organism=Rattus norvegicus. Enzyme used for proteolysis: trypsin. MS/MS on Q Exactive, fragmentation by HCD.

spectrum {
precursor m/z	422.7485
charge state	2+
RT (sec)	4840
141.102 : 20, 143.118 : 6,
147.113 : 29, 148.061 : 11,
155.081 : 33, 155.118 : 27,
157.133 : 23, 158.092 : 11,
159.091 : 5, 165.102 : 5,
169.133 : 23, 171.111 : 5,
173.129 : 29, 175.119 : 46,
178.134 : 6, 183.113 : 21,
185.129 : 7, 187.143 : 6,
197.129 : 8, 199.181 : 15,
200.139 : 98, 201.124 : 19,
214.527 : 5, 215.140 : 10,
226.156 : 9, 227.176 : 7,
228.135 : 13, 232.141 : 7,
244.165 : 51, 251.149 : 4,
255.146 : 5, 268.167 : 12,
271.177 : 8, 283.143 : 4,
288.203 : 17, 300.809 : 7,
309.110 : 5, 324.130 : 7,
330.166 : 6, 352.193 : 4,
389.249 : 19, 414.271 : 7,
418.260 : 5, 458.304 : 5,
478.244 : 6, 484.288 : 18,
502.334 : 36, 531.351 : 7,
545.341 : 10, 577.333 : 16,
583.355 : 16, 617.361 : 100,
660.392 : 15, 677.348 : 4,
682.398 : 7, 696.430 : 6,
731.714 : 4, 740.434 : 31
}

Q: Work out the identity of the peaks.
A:
| m/z | ion |
|---|---|
| 175.119 | y1 |
| 288.203 | y2 |
| 389.249 | y3 |
| 502.334 | y4 |
| 617.361 | y5 |
| 228.135 | b2 |
| 158.092 | y1-17 |
| 271.177 | y2-17 |
| 200.139 | a2 |
| 330.166 | DLT internal |

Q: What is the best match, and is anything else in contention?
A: NIDLTLR [secure]

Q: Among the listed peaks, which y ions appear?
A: y1, y2, y3, y4 and y5.

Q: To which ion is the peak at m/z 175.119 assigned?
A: The ion y1 gives the peak at m/z 175.119; it corresponds to the last residue (R), charge 1+.

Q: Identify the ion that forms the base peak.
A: The peak at m/z 617.361 is the ion y5, which here means the last 5 residues (DLTLR), charge 1+.

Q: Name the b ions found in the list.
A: b2.